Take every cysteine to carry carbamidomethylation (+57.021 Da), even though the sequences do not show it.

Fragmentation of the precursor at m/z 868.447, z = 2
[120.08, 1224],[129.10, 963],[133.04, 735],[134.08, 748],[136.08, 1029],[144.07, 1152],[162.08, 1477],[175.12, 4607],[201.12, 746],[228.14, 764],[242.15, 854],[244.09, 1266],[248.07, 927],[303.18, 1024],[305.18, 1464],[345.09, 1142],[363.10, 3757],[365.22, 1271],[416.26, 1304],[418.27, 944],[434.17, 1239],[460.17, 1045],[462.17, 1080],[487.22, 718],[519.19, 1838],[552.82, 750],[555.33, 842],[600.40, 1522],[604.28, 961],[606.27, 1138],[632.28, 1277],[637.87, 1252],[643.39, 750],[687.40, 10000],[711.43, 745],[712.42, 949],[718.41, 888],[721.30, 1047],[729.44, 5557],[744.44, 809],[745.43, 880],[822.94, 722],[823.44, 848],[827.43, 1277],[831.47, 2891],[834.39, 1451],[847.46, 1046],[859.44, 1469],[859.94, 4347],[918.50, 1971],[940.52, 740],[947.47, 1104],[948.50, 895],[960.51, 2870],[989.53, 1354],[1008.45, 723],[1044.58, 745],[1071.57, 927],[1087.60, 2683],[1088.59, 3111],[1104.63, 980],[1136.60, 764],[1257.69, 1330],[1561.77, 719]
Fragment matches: 175.12 = y1 +R | 600.40 = y5 | 729.44 = y6 +E | 1104.63 = y9 +FID | 552.82 = y9^2 | 637.87 = y11^2 +GI | 687.40 = y12^2 +V | 248.07 = b2 +CS | 363.10 = b3 +D | 462.17 = b4 +V | 519.19 = b5 +G | 632.28 = b6 +I | 1561.77 = b14 | 711.43 = y6-H2O | 827.43 = y7-NH3 | 940.52 = y8-NH3 | 1087.60 = y9-NH3 | 1257.69 = y11-NH3 | 345.09 = b3-H2O | 133.04 = a1 | 434.17 = a4 | 604.28 = a6 | 859.44 = precursor-H2O^2 | 859.94 = precursor-NH3^2 | 120.08 = immonium F
Call: CSDVGIFIDELGVRR, probability 99%
Molecular formula: C74H122N22O24S
Calculated monoisotopic mass: 1734.8723 Da
Matched intensity: 53%
Backbone bonds with an ion: 8 of 14
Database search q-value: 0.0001

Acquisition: For digestion, trypsin was used. MS/MS on Q Exactive, fragmentation by HCD.